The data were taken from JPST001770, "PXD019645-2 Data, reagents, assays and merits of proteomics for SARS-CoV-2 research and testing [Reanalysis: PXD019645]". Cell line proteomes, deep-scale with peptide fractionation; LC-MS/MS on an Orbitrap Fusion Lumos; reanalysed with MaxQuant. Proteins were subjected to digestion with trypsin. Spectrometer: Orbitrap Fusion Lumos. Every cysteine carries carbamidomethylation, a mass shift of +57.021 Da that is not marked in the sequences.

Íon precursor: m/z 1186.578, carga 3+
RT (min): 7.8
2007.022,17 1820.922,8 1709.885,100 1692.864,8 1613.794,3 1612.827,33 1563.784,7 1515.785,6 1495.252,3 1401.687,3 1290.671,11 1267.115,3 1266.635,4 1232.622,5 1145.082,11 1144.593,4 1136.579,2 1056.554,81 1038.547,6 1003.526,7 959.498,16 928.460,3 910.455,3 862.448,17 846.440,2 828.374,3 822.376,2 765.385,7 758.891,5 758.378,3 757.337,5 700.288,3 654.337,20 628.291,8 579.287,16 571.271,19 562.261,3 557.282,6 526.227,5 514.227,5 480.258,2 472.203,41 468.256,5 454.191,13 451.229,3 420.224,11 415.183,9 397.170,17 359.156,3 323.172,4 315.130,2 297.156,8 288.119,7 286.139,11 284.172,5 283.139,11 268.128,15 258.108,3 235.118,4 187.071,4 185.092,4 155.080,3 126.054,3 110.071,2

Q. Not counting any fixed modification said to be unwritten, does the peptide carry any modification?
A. Yes, this peptide has acetylation on the N-terminus.

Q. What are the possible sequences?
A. [+42.0106]-AATEGVGEAAQGGEPGQPAQPPPQPHPPPPQQQHK
Confidence in the match: 0.99
Not ruled out: none close

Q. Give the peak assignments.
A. 110.071 -> immonium H; 155.080 -> internal PG; 185.092 -> b2; 187.071 -> internal EG; 235.118 -> internal PH; 258.108 -> internal GEA; 268.128 -> b3-H2O; 283.139 -> internal PGQ; 284.172 -> y2; 286.139 -> b3; 288.119 -> internal TEG; 297.156 -> internal QPA; 323.172 -> internal QPP; 359.156 -> internal ATEG; 397.170 -> b4-H2O; 415.183 -> b4; 420.224 -> internal QPPP; 451.229 -> internal PPQQ; 454.191 -> b5-H2O; 472.203 -> b5; 480.258 -> y8^2+; 557.282 -> internal PPQPH; 571.271 -> b6; 579.287 -> internal PPQQQ; 628.291 -> b7; 654.337 -> internal PPPQPH; 757.337 -> b8; 828.374 -> b9; 862.448 -> y7; 959.498 -> y8; 1003.526 -> y18^2+; 1056.554 -> y9; 1144.593 -> y21^2+; 1290.671 -> y11; 1401.687 -> y12-NH3; 1515.785 -> y13; 1563.784 -> y31-NH3^2+; 1612.827 -> y14; 1692.864 -> y15-NH3; 1709.885 -> y15; 1820.922 -> y16-NH3

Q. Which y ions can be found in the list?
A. y2, y7, y8, y9, y11, y13, y14, y15, y18 and y21.

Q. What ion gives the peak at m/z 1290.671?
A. m/z 1290.671 = y11; the last 11 residues (PHPPPPQQQHK), charge 1+.